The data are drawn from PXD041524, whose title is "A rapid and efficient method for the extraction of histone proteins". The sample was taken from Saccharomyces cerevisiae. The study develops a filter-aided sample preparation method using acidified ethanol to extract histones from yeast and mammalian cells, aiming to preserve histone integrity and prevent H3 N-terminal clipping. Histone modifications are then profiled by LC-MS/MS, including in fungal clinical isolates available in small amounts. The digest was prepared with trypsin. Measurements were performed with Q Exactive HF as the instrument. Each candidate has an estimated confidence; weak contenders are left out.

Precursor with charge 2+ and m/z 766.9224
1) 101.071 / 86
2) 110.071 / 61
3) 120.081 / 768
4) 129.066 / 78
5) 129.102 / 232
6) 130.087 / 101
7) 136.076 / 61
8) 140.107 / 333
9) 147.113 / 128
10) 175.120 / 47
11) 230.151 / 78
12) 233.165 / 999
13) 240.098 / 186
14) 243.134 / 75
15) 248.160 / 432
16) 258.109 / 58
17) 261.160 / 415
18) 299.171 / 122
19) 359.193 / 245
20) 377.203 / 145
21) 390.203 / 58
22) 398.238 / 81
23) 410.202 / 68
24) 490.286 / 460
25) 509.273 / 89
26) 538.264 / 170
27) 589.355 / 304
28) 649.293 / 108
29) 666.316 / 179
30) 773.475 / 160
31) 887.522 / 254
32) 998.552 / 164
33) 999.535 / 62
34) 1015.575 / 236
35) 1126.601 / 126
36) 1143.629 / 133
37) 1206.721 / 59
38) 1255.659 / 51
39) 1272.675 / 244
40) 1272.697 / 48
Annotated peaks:
y1	147.113
y2	248.160
y3	377.203
y4	490.286
y5	589.355
y6	773.475
y7	887.522
y8	1015.575
y9	1143.629
y10	1272.675
b2	261.160
b3	390.203
y1-18	129.102
y1-17	130.087
y2-18	230.151
y3-18	359.193
y8-17	998.552
y9-17	1126.601
y10-17	1255.659
a2	233.165
int(EQ-18)	240.098
int(LE)	243.134
int(EQ)	258.109
int(NK[Propionyl])	299.171
int(NK[Propionyl]V)	398.238
Imm-Q	101.071
Imm-F	120.081
Top candidate: FLEQQNK[Propionyl]VLETK
Conf.: 90%
Next best: none
Modified residues: propionylation on K7; Elemental formula: C69H113N17O22; Calculated mass: 1531.8246 Da; Error: +3.7 ppm; Explained intensity: 82%; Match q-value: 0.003; From protein: Keratin, type II cytoskeletal 6A (KRT6A, P02538); Protein positions: 183-194; Protein's organism: Homo sapiens; Stretches of unproven order: F1-L2